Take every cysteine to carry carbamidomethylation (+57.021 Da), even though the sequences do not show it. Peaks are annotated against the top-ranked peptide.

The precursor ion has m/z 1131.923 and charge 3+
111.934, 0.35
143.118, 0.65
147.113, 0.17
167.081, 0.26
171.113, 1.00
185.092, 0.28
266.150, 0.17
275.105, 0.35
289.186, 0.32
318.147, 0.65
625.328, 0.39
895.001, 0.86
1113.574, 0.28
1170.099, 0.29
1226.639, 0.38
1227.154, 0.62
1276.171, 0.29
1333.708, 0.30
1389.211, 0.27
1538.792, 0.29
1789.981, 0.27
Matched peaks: 147.113 -> y1 +K; 289.186 -> y3 +AA; 895.001 -> y16²⁺; 1170.099 -> y21²⁺; 1276.171 -> y23²⁺ +VL; 1538.792 -> y28²⁺; 171.113 -> b2 +AV; 318.147 -> b3 +M[Oxidation]; 1333.708 -> y12-H2O; 143.118 -> a2; 167.081 -> internal-PS-H2O; 185.092 -> internal-PS; 625.328 -> internal-PSVQNV
Peptide matches:
1. AVM[Oxidation]PSVQNVLNGTYDPLARPVFIYVSEQAAK (fairly confident, 90%)
Mods: oxidation on M3; Formula: C153H241N39O46S; Cleavages seen: 7 of 30; From protein: Protein SphX (sphX, P39665); Residues: 239-269; Stretches of unproven order: A1-V2, P4-N8, V9-L10, N11-D15, P16-Q28

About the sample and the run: Sample from Synechococcus elongatus PCC 7942 = FACHB-805. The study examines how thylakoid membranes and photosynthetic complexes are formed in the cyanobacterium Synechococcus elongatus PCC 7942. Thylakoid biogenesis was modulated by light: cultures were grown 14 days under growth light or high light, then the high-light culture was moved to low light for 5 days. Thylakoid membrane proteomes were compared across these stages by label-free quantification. Recorded for this sample: strain: PCC 7942; material: isolated thylakoid membranes; genotype: wild type; medium: BG11; treatment: growth light (40 µmol photons m-2 s-1); time: 14 days. The proteins were cleaved with trypsin. The measurements were made on Q Exactive.